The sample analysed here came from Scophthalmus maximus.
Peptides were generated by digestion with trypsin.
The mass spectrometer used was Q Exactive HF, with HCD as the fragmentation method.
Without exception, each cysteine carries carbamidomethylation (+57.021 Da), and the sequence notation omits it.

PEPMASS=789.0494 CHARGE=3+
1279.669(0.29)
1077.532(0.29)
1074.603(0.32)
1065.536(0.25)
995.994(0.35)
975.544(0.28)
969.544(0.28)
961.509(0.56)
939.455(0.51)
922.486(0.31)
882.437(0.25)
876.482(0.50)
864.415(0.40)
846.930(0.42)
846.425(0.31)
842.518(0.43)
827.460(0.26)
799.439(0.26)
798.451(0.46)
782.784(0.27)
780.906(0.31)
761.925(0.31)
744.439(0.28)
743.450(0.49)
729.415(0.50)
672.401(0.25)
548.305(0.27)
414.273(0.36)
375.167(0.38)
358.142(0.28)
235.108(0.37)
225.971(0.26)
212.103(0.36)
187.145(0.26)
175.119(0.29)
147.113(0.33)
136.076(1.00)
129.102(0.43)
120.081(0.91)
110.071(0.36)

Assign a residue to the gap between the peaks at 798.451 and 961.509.
The gap equals 163.058 and corresponds to tyrosine (Y), which has a residue mass of 163.063.

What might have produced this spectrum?
NPYLDAMEEDILYHLSLSNK (0.99)

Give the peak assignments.
mz,ion
147.113,y1
548.305,y5
798.451,y7
961.509,y8
1074.603,y9
780.906,y13^2
846.425,y14^2
939.455,y16^2
995.994,y17^2
1077.532,y18^2
212.103,b2
375.167,b3
129.102,y1-H2O
358.142,b3-NH3
110.071,H immonium
136.076,Y immonium
846.930,y14^2 13C